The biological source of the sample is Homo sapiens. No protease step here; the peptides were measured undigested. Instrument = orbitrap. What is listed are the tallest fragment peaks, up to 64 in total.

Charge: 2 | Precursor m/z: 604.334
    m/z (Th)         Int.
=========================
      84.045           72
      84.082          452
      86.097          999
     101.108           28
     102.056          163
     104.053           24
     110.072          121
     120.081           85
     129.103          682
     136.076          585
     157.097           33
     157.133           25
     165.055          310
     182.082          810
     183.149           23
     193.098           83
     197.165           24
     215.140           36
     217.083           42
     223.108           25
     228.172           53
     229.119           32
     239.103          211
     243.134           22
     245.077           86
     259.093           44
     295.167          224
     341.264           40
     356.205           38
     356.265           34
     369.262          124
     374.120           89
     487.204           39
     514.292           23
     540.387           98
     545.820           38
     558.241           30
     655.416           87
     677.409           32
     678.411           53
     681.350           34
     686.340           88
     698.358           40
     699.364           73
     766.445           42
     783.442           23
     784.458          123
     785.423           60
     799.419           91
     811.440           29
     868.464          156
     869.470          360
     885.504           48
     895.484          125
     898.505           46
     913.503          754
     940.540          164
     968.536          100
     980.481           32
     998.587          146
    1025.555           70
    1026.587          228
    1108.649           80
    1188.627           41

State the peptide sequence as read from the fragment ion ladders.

The precursor appears at m/z 604.334 with charge 2+; its neutral mass is 1206.653 Da.

b series from the N-terminal end, starting value H+ (1.007):
b2 228.172: +227.165 = a gap that fits K + V (order open)
b3 356.265: +128.093 = K
b5 540.387: +184.122 = a gap that fits A + L/I (order open)
b6 655.416: +115.029 = D
b7 784.458: +129.042 = E
b8 913.503: +129.045 = E
b9 1026.587: +113.084 = L/I
Interval from the last b ion to the full peptide (MH+ less H2O): 163.06 = Y

Reading, N- to C-terminus: {227.165}K{184.122}DEELY (unresolved stretches are given as masses). L = Leu or Ile.

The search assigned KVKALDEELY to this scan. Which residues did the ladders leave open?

227.165 = KV (calculated 227.163)
184.122 = AL (calculated 184.121)
Whole peptide: calculated 1206.650 Da, measured 1206.653.

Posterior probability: 0.99
Matched peaks: [(182.082, "y1+"), (295.167, "y2+"), (228.172, "b2+"), (356.265, "b3+"), (540.387, "b5+"), (655.416, "b6+"), (784.458, "b7+"), (913.503, "b8+"), (1026.587, "b9+"), (766.445, "b7-H2O+"), (895.484, "b8-H2O+"), (101.108, "a1+"), (885.504, "a8+"), (998.587, "a9+"), (215.140, "internal EL-CO"), (217.083, "internal DE-CO"), (229.119, "internal LD"), (243.134, "internal EL"), (245.077, "internal DE"), (259.093, "internal EE"), (374.120, "internal DEE"), (487.204, "internal LDEE"), (84.045, "imm. E-H2O"), (84.082, "imm. K-NH3"), (86.097, "imm. L/I"), (102.056, "imm. E"), (136.076, "imm. Y")]